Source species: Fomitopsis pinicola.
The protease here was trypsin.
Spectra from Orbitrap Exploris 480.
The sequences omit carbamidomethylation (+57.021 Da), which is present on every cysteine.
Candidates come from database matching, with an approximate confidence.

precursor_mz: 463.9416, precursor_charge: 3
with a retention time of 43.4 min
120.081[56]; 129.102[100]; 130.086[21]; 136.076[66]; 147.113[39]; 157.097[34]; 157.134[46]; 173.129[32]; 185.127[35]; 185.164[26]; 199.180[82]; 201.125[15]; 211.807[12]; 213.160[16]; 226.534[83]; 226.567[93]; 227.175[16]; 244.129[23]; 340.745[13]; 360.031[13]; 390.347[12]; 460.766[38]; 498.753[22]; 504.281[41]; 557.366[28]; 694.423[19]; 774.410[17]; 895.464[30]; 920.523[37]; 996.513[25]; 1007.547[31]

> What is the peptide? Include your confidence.
- ILGVSPEHPTLVK (0.99)

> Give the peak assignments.
| m/z | ion |
|---|---|
| 147.113 | y1+ |
| 557.366 | y5+ |
| 694.423 | y6+ |
| 920.523 | y8+ |
| 460.766 | y8++ |
| 1007.547 | y9+ |
| 504.281 | y9++ |
| 227.175 | b2+ |
| 129.102 | y1-H2O+ |
| 130.086 | y1-NH3+ |
| 199.180 | a2+ |
| 244.129 | internal GVS |

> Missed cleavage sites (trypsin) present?
Missed cleavages: none.